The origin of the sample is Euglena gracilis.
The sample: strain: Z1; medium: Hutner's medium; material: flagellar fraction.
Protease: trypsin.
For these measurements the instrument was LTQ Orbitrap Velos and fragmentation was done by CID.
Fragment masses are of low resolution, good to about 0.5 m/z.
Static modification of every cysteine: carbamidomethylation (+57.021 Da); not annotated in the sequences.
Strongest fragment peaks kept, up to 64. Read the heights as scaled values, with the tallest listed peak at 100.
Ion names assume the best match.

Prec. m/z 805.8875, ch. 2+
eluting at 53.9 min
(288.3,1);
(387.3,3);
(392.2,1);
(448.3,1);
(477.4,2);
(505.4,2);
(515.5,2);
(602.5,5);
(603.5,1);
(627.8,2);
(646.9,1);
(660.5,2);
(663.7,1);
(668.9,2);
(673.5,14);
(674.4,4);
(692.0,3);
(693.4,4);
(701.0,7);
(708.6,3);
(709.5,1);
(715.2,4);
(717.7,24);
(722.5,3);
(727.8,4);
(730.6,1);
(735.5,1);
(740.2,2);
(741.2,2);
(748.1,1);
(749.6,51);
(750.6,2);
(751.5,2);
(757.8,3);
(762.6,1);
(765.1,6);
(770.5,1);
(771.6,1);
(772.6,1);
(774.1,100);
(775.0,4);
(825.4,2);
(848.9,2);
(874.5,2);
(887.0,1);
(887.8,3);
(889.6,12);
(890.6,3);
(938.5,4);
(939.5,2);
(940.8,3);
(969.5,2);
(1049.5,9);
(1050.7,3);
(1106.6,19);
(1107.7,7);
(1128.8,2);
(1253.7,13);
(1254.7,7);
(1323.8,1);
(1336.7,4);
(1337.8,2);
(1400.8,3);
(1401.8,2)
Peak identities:
288.3: y2 +LR
387.3: y3 +V
515.5: y4 +Q
602.5: y5 +S
673.5: y6 +A
889.6: y8 +TD
1049.5: y9 +C
1106.6: y10 +G
1253.7: y11 +F
1400.8: y12 +M[Oxidation]
701.0: y12²⁺
749.6: y13²⁺ +P
722.5: b6
938.5: b8 +TD
692.0: y12-H2O²⁺
477.4: a4
603.5: y5+i
674.4: y6+i
890.6: y8+i
939.5: b8+i
1050.7: y9+i
1107.7: y10+i
1254.7: y11+i
1401.8: y12+i
Candidate: LPM[Oxidation]FGCTDASQVLR
Match probability: 0.99
Mods: oxidation on M3; Elemental formula: C68H111N19O22S2; Monoisotopic mass: 1609.7592 Da; Error: +0.7 ppm; Explained intensity: 47%; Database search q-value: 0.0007; Protein: Ribulose bisphosphate carboxylase small subunit, chloroplastic (RBCS, P16881); Measured neutral mass: 1609.760 Da